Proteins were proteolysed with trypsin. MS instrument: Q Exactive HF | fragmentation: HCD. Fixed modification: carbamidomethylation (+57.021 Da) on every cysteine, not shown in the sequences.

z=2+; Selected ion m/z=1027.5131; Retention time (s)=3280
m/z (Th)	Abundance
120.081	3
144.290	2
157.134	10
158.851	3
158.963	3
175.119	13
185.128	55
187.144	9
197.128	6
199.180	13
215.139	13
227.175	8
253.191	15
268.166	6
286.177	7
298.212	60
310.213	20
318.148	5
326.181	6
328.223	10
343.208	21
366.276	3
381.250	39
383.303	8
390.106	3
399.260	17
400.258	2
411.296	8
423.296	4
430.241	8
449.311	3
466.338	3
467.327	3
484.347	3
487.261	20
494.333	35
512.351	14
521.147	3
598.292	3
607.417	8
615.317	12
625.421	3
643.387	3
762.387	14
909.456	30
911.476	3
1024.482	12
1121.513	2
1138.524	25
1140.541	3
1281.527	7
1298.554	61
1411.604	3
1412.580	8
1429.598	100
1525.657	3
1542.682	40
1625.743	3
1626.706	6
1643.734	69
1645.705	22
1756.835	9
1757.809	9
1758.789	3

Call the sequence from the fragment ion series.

Precursor neutral mass is 2053.012 Da (m/z 1027.5131, charge state 2+).

From a start of water plus a proton (19.018), the y ions read from the C-terminal end:
y1 175.119: +156.101 = R
y3 343.208: +168.089 = a gap (could be A + P, in either order)
y4 430.241: +87.033 = S
y5 487.261: +57.020 = G
y6 615.317: +128.056 = Q
y7 762.387: +147.070 = F
y8 909.456: +147.069 = F
y9 1024.482: +115.026 = D
y10 1138.524: +114.042 = N
y11 1298.554: +160.030 = C(+57.02)
y12 1429.598: +131.044 = M
y13 1542.682: +113.084 = L/I
y14 1643.734: +101.052 = T
End of the y ladder to MH+: 410.28 = an unresolved gap

b series from the N-terminal end, starting value H+ (1.007):
b2 185.128: +184.121 = a gap (could be A + L/I, in either order)
b3 298.212: +113.084 = L/I
b4 411.296: +113.084 = L/I

That gives (184.121 Da)LLTLMCNDFFQGS(168.089 Da)R; these steps do not settle the rest. I and L are not distinguished.

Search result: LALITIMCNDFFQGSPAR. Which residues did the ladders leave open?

184.121 Da is LA, whose residues add up to 184.121.
168.089 Da is PA, whose residues add up to 168.090.
The peptide's calculated mass is 2053.013 Da.

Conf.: confident
Peaks accounted for: immonium F = 120.081, a2 = 157.134, y1 = 175.119, b2 = 185.128, IT-CO internal = 187.144, IT-H2O internal = 197.128, LI-CO internal = 199.180, IT internal = 215.139, LI internal = 227.175, b3 = 298.212, LIT-H2O internal = 310.213, y3-NH3 = 326.181, LIT internal = 328.223, y3 = 343.208, a4 = 383.303, CND internal = 390.106, ALIT internal = 399.260, b4 = 411.296, y4 = 430.241, y5 = 487.261, b5-H2O = 494.333, MCND internal = 521.147, y6-NH3 = 598.292, b6-H2O = 607.417, y6 = 615.317, y7 = 762.387, y8 = 909.456, y9 = 1024.482, y10 = 1138.524, y11-NH3 = 1281.527, y11 = 1298.554, y12-NH3 = 1412.580, y12 = 1429.598, y13-NH3 = 1525.657, y13 = 1542.682, y14-NH3 = 1626.706, y14 = 1643.734